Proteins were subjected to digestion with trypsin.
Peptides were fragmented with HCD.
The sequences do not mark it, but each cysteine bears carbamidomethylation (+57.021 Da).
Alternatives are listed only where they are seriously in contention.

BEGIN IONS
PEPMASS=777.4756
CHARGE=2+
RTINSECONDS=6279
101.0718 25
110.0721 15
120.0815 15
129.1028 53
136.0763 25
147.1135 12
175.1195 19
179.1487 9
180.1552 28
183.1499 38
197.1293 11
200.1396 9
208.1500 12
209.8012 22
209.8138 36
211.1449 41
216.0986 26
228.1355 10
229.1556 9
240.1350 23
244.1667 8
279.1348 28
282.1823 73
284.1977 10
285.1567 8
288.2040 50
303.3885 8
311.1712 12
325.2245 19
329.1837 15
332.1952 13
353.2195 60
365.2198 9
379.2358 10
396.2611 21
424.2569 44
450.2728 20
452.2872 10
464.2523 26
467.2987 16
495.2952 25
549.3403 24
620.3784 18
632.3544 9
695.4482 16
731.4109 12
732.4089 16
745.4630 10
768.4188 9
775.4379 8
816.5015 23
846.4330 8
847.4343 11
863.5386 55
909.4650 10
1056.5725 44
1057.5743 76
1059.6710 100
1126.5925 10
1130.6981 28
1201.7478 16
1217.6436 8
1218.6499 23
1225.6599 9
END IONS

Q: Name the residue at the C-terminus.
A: Residue: lysine (K).

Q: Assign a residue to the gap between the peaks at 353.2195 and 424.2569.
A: With a residue mass of 71.0371, alanine (A) matches the gap of 71.0374.

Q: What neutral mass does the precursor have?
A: 1552.937 Da [(m/z − 1.00728) × 2].

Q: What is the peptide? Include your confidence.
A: AAPLAAPVPAPLAVAPK
Posterior probability: 99%

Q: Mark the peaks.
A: 282.1823 is int APL, 353.2195 is b4+, 863.5386 is y9+, 129.1028 is y1-H2O+, 424.2569 is b5+, 1130.6981 is y12+, 495.2952 is b6+, 549.3403 is int PLAAPV, 240.1350 is b3+, 396.2611 is y4-H2O+, 450.2728 is int PLAAP, 325.2245 is a4+, 467.2987 is a6+, 695.4482 is y7+, 147.1135 is y1+, 379.2358 is int PAPL, 452.2872 is int PLAVA, 284.1977 is int LAV, 365.2198 is int APVP, 244.1667 is y2+

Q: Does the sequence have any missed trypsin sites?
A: No.